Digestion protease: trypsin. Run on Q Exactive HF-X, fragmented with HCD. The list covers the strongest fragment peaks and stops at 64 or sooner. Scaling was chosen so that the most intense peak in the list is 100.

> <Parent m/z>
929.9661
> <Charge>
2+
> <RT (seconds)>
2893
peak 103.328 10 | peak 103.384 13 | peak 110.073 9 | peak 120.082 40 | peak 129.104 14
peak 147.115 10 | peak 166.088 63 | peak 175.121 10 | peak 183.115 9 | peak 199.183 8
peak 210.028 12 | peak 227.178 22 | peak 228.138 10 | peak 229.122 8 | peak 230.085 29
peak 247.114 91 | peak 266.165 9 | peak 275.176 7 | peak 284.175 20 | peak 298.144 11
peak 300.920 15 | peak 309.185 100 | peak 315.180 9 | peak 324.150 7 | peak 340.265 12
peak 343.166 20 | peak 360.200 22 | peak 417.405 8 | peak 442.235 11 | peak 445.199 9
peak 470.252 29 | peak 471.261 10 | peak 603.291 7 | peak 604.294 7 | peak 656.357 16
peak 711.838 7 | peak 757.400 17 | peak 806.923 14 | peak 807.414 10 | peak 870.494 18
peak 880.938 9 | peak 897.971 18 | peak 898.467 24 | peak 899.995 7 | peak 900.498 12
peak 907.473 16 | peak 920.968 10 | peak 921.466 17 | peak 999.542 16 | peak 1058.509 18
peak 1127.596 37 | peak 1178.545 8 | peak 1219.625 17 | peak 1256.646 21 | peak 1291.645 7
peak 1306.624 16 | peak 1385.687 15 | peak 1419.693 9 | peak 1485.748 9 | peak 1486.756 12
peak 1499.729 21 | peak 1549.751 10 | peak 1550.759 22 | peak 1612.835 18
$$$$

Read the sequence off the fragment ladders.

The precursor is at m/z 929.9661, its charge is 2+, and its neutral mass is 1857.918 Da.

With water plus a proton (19.018) as the starting point, the y ladder from the C-terminus reads:
y1 147.115: +128.097 = K
y2 284.175: +137.060 = H
y3 470.252: +186.077 = W
y5 656.357: +186.105 = a gap, perhaps S + V
y6 757.400: +101.043 = T
y7 870.494: +113.094 = L/I
y8 999.542: +129.048 = E
y? 1127.596: +128.054 = a gap, perhaps Q, or A + G
y? 1256.646: +129.050 = E
y? 1385.687: +129.041 = E
y? 1499.729: +114.042 = N
From the final y ion to the whole peptide (MH+): 359.20 = a stretch of undetermined residues

b ions in order from the N-terminus, measured from a proton (1.007):
b2 247.114: +246.107 = a gap, perhaps M(+15.99) + V
b3 360.200: +113.086 = L/I
b5 603.291: +243.091 = a gap, perhaps D + Q, or E + N, or G + W

Sequence with mass gaps: <246.107>LNEE<128.054>ELT<186.105>WHK. I and L are not distinguished.

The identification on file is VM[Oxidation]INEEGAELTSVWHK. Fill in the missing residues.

- VM[Oxidation]: calculated 246.104, observed 246.107
- GA: calculated 128.059, observed 128.054
- SV: calculated 186.100, observed 186.105
Peptide mass: 1857.893 Da (calculated).

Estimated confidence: firm
Peaks accounted for:
110.073	H immonium
129.104	y1-H2O
147.115	y1
183.115	b2-CH4SO
247.114	b2
266.165	y2-H2O
284.175	y2
360.200	b3
470.252	y3
603.291	b5
656.357	y5
757.400	y6
870.494	y7
897.971	p-CH4SO 2+
898.467	p-CH4SO 2+ M+1
920.968	p-H2O 2+
921.466	p-H2O 2+ M+1
999.542	y8
1127.596	y10
1256.646	y11
1385.687	y12
1499.729	y13